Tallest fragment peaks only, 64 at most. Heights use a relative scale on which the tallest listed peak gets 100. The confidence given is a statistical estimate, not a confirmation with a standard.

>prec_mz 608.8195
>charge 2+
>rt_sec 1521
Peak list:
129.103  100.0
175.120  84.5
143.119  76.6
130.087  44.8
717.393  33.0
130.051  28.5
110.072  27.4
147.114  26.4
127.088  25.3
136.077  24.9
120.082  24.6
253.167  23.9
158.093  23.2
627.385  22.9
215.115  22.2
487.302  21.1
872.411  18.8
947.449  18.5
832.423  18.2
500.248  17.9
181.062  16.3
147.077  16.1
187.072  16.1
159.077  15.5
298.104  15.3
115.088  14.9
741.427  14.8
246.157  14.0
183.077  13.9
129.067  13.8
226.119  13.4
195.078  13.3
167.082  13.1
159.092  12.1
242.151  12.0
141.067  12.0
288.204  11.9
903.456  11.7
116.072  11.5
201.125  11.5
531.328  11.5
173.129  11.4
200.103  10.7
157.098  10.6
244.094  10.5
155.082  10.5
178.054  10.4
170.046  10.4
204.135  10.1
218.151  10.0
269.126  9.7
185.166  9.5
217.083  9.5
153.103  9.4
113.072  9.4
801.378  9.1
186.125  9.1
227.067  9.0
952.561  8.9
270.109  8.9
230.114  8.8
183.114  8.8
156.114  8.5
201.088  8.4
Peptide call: no reliable match

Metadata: Biological source: Homo sapiens. Recorded for this sample: material: post-mortem brain sections (striatum and midbrain, pooled); extract: streptavidin bead capture of BAR-biotinylated proteins. Digestion of the proteins employed trypsin. Run on Orbitrap Fusion, fragmented with HCD.